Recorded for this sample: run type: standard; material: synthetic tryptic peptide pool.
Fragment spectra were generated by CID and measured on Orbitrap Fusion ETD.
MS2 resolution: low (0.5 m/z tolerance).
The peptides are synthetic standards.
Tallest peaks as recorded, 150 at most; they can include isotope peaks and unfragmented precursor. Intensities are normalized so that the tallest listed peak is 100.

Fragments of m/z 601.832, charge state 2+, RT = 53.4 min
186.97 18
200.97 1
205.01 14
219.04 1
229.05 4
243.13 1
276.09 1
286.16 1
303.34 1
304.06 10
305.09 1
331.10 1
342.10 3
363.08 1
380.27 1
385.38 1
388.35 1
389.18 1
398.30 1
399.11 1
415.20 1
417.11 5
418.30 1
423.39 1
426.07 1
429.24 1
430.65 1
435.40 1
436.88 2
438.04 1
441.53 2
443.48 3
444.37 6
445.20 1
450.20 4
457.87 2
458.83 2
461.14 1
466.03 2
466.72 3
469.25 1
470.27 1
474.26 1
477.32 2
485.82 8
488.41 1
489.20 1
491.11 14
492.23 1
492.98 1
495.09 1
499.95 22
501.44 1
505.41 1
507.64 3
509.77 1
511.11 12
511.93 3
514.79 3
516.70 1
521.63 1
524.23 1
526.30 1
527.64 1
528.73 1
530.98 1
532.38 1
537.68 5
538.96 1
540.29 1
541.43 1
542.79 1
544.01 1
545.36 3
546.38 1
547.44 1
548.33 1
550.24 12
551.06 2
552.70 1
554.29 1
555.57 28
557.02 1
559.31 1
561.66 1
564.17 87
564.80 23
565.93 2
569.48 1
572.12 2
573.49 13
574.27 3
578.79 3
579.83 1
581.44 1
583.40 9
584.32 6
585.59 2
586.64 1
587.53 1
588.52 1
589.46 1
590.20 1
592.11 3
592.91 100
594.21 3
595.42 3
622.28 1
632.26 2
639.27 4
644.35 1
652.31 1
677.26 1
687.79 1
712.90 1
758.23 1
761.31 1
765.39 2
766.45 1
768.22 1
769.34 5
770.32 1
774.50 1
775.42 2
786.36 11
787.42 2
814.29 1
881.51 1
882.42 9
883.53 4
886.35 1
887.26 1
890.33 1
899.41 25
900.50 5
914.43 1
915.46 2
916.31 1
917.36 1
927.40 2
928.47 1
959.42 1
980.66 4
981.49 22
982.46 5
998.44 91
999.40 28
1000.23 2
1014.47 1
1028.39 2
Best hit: QFLHLFLVEG
Estimated probability: 99%
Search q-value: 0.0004; Cleavage: one end was not made by the enzyme
Explained peaks: parent-H2O(2+) (592.91) | b8 (998.44) | y5 (564.17) | b8+i (999.40) | b7 (899.41) | b8-NH3 (981.49) | b8(2+) (499.95) | y2-H2O (186.97) | y2 (205.01) | b6 (786.36) | y3 (304.06) | b7-NH3 (882.42) | y9(2+) (537.68) | b6-NH3 (769.34) | y4 (417.11) | b7+i (900.50) | b8-NH3+i (982.46) | b7-NH3+i (883.53) | b5 (639.27) | b6+i (787.42) | y8 (927.40) | b6-NH3+i (770.32) | y8+i (928.47) | y4+i (418.30)